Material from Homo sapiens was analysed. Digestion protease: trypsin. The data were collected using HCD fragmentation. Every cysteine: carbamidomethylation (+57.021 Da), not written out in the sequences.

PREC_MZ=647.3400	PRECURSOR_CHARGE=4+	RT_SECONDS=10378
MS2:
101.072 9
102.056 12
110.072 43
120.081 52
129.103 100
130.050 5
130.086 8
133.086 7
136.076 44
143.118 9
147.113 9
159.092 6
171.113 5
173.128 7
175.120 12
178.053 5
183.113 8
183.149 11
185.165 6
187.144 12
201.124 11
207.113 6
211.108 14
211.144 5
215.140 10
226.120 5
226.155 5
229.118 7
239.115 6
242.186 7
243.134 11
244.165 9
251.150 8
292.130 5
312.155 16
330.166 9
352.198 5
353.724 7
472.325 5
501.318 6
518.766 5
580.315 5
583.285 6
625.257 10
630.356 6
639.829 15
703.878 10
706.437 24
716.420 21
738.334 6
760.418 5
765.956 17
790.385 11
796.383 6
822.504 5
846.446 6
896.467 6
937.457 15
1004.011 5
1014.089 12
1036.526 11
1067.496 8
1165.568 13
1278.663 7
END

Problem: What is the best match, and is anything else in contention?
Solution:
  [Acetyl]-SVTLHTDVGDIKIEVFCERTPK (probable)

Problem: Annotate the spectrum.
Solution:
147.113,y1
244.165,y2
501.318,y4
630.356,y5
790.385,y6
937.457,y7
1036.526,y8
518.766,y8++
1165.568,y9
583.285,y9++
1278.663,y10
639.829,y10++
703.878,y11++
760.418,y12++
846.446,y14++
1004.011,y17++
130.050,b1
229.118,b2
330.166,b3
580.315,b5
796.383,b7
1067.496,b10
129.103,y1-H2O
130.086,y1-NH3
226.155,y2-H2O
211.108,b2-H2O
312.155,b3-H2O
102.056,a1
201.124,a2
187.144,int TL-CO
215.140,int TL
239.115,int HT
242.186,int IK
243.134,int IE
251.150,int LH
352.198,int TLH
110.072,immonium H
120.081,immonium F

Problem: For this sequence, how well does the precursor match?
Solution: m/z (calc) = 647.3363; error = +5.8 ppm.

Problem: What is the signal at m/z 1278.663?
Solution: The ion y10 gives the peak at m/z 1278.663; it corresponds to the last 10 residues (IEVFCERTPK), charge 1+.

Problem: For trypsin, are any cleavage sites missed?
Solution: 2 altogether: after K12 and R19.